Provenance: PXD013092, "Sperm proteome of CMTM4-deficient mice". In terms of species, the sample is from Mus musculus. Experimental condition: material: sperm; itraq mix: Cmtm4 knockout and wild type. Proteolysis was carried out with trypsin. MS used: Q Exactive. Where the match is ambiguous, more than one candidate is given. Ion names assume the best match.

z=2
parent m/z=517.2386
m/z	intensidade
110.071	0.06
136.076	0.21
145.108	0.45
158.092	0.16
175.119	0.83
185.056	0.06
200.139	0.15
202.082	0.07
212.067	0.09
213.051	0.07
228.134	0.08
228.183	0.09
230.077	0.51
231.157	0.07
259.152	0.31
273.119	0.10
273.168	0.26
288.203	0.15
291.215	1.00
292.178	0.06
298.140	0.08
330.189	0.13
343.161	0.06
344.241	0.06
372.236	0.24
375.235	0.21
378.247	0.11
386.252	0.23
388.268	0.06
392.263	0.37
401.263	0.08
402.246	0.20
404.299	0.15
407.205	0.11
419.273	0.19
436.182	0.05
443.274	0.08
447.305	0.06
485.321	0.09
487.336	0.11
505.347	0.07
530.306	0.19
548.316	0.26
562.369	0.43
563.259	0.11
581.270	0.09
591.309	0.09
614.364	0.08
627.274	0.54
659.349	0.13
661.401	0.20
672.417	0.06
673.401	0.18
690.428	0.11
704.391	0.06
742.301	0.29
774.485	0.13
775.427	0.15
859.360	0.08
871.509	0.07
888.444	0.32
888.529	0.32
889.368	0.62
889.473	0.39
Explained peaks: 175.119 is y1 +R | 627.274 is y5 | 742.301 is y6 +D | 292.178 is b1 +[iTRAQ4plex]-F | 407.205 is b2 +D | 581.270 is b4 +SS | 859.360 is b6 +YD | 158.092 is y1-NH3 | 273.119 is y2-NH3 | 436.182 is y3-NH3 | 563.259 is b4-H2O | 136.076 is Y immonium | 145.108 is tag ion
Top hit: [iTRAQ4plex]-FDSSYDR
ID confidence: firm
Mass error: -0.8 ppm | Share of listed intensity explained: 25% | Bond coverage: 4 of 6 | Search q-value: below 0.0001 | Measured neutral mass: 1032.463 Da